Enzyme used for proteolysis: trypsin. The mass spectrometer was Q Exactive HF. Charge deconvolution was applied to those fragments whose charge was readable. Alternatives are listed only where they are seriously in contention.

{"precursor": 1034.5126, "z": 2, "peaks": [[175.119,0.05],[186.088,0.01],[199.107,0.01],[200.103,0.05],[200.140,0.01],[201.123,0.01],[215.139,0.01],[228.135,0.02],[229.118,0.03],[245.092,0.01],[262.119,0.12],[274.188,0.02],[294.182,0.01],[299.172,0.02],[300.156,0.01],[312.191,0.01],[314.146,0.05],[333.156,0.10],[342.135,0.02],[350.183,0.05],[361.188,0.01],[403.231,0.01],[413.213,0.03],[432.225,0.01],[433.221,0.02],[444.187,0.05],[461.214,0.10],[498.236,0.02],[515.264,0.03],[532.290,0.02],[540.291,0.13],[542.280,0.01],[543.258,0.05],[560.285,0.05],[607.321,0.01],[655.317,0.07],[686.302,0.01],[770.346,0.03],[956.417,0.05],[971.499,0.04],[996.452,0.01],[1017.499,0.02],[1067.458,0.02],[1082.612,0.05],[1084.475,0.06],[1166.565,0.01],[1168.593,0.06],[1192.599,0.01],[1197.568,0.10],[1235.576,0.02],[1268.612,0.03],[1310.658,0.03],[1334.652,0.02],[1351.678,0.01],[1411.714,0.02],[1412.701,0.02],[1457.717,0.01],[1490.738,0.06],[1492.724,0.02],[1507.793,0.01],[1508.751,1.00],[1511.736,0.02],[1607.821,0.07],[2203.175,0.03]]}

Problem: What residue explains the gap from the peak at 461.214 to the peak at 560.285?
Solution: gap=99.071; residue=valine (V); residue mass=99.068

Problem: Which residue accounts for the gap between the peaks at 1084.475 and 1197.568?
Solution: The step is 113.093; leucine or isoleucine (L/I) has residue mass 113.084 and matches it.

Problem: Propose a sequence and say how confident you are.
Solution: FNAQVPTIIQWDDHEVR [0.99]

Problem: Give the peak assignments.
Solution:
175.119 y1
274.188 y2
403.231 y3
540.291 y4
655.317 y5
770.346 y6
956.417 y7
1084.475 y8
1197.568 y9
1310.658 y10
1508.751 y12
1607.821 y13
262.119 b2
333.156 b3
461.214 b4
560.285 b5
1067.458 y8-NH3
1490.738 y12-H2O
245.092 b2-NH3
444.187 b4-NH3
543.258 b5-NH3
433.221 a4
532.290 a5
186.088 int NA
199.107 int PT
200.103 int AQ
200.140 int QV-CO
201.123 int EV-CO
215.139 int TI
228.135 int QV
229.118 int EV
294.182 int PTI-H2O
299.172 int AQV
312.191 int PTI
314.146 int NAQ
413.213 int NAQV

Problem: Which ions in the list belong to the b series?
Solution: b2, b3, b4 and b5.

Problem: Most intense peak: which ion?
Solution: What appears at m/z 1508.751 is y12, namely the last 12 residues (PTIIQWDDHEVR), charge 1+.